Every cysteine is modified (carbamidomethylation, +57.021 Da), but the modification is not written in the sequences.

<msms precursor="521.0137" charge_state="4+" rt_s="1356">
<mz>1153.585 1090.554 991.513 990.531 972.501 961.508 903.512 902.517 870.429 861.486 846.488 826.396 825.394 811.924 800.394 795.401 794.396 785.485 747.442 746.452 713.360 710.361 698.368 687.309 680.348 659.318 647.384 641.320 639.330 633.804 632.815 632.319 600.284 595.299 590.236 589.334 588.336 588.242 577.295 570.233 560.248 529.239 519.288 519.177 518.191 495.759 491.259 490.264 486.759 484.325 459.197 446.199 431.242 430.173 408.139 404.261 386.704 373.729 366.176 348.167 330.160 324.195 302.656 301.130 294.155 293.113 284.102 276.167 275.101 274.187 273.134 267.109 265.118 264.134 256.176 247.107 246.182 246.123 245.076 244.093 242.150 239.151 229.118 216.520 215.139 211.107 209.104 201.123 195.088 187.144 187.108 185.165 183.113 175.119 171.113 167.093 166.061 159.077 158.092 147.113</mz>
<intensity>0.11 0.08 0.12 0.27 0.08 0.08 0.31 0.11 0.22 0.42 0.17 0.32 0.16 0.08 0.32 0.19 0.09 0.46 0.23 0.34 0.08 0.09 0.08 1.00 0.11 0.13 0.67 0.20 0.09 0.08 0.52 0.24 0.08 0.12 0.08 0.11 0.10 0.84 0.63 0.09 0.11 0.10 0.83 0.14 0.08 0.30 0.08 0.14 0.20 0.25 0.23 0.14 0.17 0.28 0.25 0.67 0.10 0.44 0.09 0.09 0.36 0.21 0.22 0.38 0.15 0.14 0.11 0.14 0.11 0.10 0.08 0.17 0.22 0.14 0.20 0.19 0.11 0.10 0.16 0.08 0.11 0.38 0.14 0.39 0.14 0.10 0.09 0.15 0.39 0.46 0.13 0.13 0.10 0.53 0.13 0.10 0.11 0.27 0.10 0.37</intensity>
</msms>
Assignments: 175.119: y1, 276.167: y2, 404.261: y3, 519.288: y4, 647.384: y5, 324.195: y5(2+), 746.452: y6, 373.729: y6(2+), 861.486: y7, 431.242: y7(2+), 495.759: y8(2+), 1153.585: y9, 577.295: y9(2+), 641.320: y10(2+), 811.924: y13(2+), 159.077: b2, 459.197: b4, 588.242: b5, 687.309: b6, 800.394: b7, 158.092: y1-NH3, 486.759: y8-H2O(2+), 632.319: y10-H2O(2+), 632.815: y10-NH3(2+), 570.233: b5-H2O, 560.248: a5, 659.318: a6, 201.123: int(EV-CO), 211.107: int(EV-H2O), 229.118: int(EV), 242.150: int(LQ), 245.076: int(ED), 265.118: int(YE-CO), 267.109: int(HE), 273.134: int(YH-CO), 275.101: int(YE-H2O), 293.113: int(YE), 301.130: int(YH), 348.167: int(HEV-H2O), 366.176: int(HEV), 408.139: int(YED), 430.173: int(YHE), 529.239: int(YHEV)
Proposed peptide: SAYHEVLQYEDVKDKTR
Reliability: 99%
Runners-up: none close
Modifications: none
Calculated mass: 2080.0225 Da
Mass error: +1.5 ppm
Intensity explained: 56%
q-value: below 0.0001
Looks chimeric with: HGVMIGAQVK (2+, m/z 520.29): 147.113: y1, 195.088: b2, 246.182: y2, 294.155: b3, 595.299: b6, 794.396: b8, 902.517: y9

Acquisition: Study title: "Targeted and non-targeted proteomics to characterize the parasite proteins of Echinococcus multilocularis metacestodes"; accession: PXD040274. Biological source: Echinococcus multilocularis. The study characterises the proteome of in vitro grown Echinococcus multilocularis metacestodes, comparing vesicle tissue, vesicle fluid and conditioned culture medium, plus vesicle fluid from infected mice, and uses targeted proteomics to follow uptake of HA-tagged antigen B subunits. Conditions of this sample: material: metacestode vesicle tissue; method: nanoLC C18, Q Exactive, data-dependent label-free. Digested with trypsin. Which fragmentation method? HCD.